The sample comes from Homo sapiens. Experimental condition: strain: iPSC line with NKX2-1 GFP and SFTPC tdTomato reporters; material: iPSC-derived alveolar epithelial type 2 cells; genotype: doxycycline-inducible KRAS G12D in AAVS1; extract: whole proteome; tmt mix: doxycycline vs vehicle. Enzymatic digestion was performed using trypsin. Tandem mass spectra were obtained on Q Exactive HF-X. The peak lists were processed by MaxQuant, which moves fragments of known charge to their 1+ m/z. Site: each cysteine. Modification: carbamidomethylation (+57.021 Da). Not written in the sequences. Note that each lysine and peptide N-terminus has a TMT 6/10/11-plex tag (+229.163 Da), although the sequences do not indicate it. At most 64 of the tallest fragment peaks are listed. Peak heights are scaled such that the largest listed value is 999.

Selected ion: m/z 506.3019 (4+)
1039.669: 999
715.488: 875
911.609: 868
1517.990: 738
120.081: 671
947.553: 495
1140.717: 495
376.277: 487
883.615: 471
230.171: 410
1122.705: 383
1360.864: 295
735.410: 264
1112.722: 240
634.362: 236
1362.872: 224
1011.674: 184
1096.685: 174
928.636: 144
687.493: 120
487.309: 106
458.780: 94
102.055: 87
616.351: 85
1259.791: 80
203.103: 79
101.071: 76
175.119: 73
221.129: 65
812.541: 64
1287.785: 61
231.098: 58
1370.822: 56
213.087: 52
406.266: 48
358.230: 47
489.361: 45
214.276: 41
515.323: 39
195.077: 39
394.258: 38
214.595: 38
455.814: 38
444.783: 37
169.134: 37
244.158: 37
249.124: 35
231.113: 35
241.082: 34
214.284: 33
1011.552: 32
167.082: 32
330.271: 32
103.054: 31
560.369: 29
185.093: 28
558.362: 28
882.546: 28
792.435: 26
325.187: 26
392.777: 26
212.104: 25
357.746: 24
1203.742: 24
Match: QKPVQTFTEEK
How sure: 0.99
Alternative assignments: none in contention
Mods: only the fixed ones
Chemical formula: C83[13C]12H155N18[15N]3O26
Theoretical neutral mass: 2021.1766 Da
Backbone bonds with an ion: 9 of 10
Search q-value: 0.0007
Protein: Tropomodulin-3 (TMOD3, Q9NYL9)
Taxon: Homo sapiens
Fragment assignments:
1039.669: 999 b5
715.488: 875 b2
911.609: 868 b4
1517.990: 738 ?
120.081: 671 imm F
947.553: 495 ?
1140.717: 495 b6
376.277: 487 y1
883.615: 471 a4
230.171: 410 whole tag
1122.705: 383 b6-H2O
1360.864: 295 ?
735.410: 264 y4
1112.722: 240 a6
634.362: 236 y3
1362.872: 224 ?
1011.674: 184 a5
1096.685: 174 ?
928.636: 144 ?
687.493: 120 a2
487.309: 106 y2-H2O
458.780: 94 ?
102.055: 87 imm E
616.351: 85 y3-H2O
1259.791: 80 a7
203.103: 79 internal TE-CO
101.071: 76 imm Q
175.119: 73 ?
221.129: 65 internal TF-CO
812.541: 64 b3
1287.785: 61 b7
231.098: 58 internal TE
1370.822: 56 b8-H2O
213.087: 52 internal TE-H2O
406.266: 48 ?
358.230: 47 b1
489.361: 45 ?
214.276: 41 ?
515.323: 39 ?
195.077: 39 ?
394.258: 38 ?
214.595: 38 ?
455.814: 38 ?
444.783: 37 ?
169.134: 37 ?
244.158: 37 y2-H2O²⁺
249.124: 35 internal TF
231.113: 35 internal TF-H2O
241.082: 34 ?
214.284: 33 ?
1011.552: 32 ?
167.082: 32 ?
330.271: 32 ?
103.054: 31 ?
560.369: 29 ?
185.093: 28 ?
558.362: 28 ?
882.546: 28 ?
792.435: 26 ?
325.187: 26 internal PVQ
392.777: 26 ?
212.104: 25 ?
357.746: 24 ?
1203.742: 24 ?